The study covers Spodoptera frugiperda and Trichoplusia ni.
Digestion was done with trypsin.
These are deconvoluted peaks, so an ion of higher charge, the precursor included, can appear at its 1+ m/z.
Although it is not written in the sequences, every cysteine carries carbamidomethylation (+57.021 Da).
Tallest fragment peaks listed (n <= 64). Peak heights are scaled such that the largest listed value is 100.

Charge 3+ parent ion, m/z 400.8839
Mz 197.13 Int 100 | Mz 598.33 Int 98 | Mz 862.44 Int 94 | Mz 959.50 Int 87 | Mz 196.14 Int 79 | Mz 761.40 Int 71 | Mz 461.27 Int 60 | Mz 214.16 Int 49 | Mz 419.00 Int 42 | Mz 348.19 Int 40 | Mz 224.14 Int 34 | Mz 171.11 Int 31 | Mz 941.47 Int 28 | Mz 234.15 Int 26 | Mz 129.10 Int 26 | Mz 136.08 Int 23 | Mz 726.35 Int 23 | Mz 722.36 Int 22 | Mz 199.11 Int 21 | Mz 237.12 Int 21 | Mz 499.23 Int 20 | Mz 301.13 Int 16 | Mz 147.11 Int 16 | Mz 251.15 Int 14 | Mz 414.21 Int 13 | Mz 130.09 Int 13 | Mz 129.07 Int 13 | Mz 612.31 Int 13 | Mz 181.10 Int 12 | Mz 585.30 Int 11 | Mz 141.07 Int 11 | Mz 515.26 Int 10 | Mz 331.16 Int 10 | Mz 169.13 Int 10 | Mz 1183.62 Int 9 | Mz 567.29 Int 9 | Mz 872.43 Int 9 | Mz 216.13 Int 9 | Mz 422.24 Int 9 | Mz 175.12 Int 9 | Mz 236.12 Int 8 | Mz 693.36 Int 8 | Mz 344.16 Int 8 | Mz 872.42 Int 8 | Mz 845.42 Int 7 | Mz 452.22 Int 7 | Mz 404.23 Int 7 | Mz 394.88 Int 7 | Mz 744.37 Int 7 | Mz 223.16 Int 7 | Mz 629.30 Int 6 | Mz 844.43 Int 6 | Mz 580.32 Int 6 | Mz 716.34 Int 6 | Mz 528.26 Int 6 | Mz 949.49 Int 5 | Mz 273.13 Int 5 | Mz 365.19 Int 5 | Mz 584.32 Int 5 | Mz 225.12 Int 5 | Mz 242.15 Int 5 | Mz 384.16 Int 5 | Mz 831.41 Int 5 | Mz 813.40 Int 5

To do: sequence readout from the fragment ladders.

Charge 3+ and m/z 400.8839 put the neutral mass of the precursor at 1199.630 Da.

Here is the y series, read from the C-terminus and starting from water plus a proton (19.018):
y1 147.11: +128.09 = K
y2 234.15: +87.04 = S
y3 348.19: +114.04 = N
y4 461.27: +113.08 = L/I
y5 598.33: +137.06 = H
y6 761.40: +163.07 = Y
y7 862.44: +101.04 = T
y8 959.50: +97.06 = P
Beyond the last y ion, up to the whole peptide (MH+): 241.14 = a gap that could be L/I + Q

These singly charged ions give only part of the sequence: <gap 241.14>PTYHLNSK. Read L as L or I.

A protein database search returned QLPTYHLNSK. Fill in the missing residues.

- QL: calculated 241.143, observed 241.14
The whole peptide comes to 1199.630 Da, against 1199.630 measured.

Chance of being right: 99%
Annotated peaks: 129.10 y_1-H2O | 130.09 y_1-NH3 | 136.08 imm(Y) | 147.11 y_1 | 171.11 internal PT-CO | 181.10 internal PT-H2O | 199.11 internal PT | 214.16 a_2 | 216.13 y_2-H2O | 223.16 internal HL-CO | 224.14 b_2-H2O | 225.12 b_2-NH3 | 234.15 y_2 | 242.15 b_2 | 251.15 internal HL | 273.13 internal YH-CO | 301.13 internal YH | 331.16 y_3-NH3 | 348.19 y_3 | 365.19 internal HLN | 394.88 prec-H2O+++ | 414.21 internal YHL | 422.24 b_4-H2O | 452.22 internal HLNS | 461.27 y_4 | 499.23 internal PTYH | 515.26 internal TYHL | 528.26 internal YHLN | 580.32 y_5-H2O | 585.30 b_5-H2O | 598.33 y_5 | 612.31 internal PTYHL | 722.36 b_6-H2O | 726.35 internal PTYHLN | 744.37 y_6-NH3 | 761.40 y_6 | 844.43 y_7-H2O | 845.42 y_7-NH3 | 862.44 y_7 | 949.49 b_8-H2O | 959.50 y_8